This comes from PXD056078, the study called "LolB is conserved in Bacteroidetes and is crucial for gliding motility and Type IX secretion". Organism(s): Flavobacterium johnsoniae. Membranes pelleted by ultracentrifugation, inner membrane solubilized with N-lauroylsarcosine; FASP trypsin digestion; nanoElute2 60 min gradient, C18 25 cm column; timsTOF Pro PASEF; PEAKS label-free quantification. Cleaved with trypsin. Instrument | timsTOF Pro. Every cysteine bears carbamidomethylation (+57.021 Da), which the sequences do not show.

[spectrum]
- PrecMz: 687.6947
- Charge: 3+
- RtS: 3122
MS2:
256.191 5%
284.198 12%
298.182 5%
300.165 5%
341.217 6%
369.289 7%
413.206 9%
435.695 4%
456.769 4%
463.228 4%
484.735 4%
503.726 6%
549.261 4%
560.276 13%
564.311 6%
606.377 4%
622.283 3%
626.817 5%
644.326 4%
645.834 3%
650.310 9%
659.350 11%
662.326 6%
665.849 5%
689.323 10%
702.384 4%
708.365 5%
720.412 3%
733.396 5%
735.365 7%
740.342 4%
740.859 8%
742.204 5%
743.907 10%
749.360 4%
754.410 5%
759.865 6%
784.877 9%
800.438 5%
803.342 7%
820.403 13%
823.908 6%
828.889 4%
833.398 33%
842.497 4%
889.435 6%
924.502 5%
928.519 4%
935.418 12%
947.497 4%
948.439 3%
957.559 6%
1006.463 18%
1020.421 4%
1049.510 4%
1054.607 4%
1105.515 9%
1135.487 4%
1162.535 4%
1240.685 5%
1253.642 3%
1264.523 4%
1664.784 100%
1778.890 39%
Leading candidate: LGLLPSLDFVADASGTHYGK (confidence 0.90)
Modified residues: none; Monoisotopic mass: 2060.0579 Da; Precursor mass error: +2.1 ppm; Share of listed intensity explained: 42%; Observed mass: 2060.062 Da
Interpreted peaks: 662.326 y6; 749.360 y7; 820.403 y8; 935.418 y9; 1006.463 y10; 503.726 y10^2; 1105.515 y11; 740.859 y14^2; 1664.784 y16; 889.435 y17^2; 284.198 b3; 644.326 y6-H2O; 823.908 y16-H2O^2; 413.206 int(PSLD); 560.276 int(PSLDF)